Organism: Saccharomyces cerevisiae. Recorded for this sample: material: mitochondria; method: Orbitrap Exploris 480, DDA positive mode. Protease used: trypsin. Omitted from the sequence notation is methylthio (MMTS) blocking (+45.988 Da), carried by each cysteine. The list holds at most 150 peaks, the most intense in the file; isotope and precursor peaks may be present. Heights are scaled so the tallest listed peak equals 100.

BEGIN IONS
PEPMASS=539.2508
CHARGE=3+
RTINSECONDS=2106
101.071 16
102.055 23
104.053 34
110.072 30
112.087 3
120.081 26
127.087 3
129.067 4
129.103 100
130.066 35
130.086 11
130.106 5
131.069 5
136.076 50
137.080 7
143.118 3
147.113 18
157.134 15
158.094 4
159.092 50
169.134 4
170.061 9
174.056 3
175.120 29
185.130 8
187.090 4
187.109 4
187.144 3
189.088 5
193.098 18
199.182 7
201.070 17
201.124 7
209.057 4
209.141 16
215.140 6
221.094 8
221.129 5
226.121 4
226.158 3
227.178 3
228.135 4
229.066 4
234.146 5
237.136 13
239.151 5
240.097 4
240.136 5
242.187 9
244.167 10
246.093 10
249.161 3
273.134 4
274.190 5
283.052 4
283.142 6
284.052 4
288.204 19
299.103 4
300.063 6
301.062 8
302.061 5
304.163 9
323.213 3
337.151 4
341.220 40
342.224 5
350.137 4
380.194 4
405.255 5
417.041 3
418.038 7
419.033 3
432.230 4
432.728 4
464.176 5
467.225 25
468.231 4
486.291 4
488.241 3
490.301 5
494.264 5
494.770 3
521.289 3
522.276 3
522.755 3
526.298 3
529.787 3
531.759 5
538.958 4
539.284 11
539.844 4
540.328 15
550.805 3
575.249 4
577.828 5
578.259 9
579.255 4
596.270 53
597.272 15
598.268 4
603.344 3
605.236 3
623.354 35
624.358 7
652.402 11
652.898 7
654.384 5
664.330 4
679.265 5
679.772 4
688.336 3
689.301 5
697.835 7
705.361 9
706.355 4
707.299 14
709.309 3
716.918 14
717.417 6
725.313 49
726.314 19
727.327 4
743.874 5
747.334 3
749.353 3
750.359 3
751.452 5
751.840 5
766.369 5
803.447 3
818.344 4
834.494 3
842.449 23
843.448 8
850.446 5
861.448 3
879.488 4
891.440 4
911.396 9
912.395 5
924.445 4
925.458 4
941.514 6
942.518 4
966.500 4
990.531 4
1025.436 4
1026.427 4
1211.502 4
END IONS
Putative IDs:
1. LKYGENWEEYER, 0.99
Modified residues: none
Elemental formula: C73H102N18O24
Matched intensity: 30%
Cleavages seen: 10 of 11
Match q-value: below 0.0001
Protein: Delta(14)-sterol reductase ERG24 (ERG24, P32462)
Position in protein: 416-427
Protein's organism: Saccharomyces cerevisiae
Measured neutral mass: 1614.731 Da
Order taken from the database: G4-E5
Matched peaks: [(175.120, "y1"), (304.163, "y2"), (467.225, "y3"), (596.270, "y4"), (725.313, "y5"), (911.396, "y6"), (1025.436, "y7"), (1211.502, "y9"), (751.840, "y11^2+"), (242.187, "b2"), (405.255, "b3"), (705.361, "b6"), (891.440, "b7"), (158.094, "y1-NH3"), (578.259, "y4-H2O"), (707.299, "y5-H2O"), (688.336, "b6-NH3"), (350.137, "int(YGE)"), (102.055, "Imm-E"), (112.087, "Imm-R-NH3"), (136.076, "Imm-Y"), (159.092, "Imm-W"), (137.080, "Imm-Y isotope"), (468.231, "y3 isotope"), (597.272, "y4 isotope"), (726.314, "y5 isotope"), (912.395, "y6 isotope")]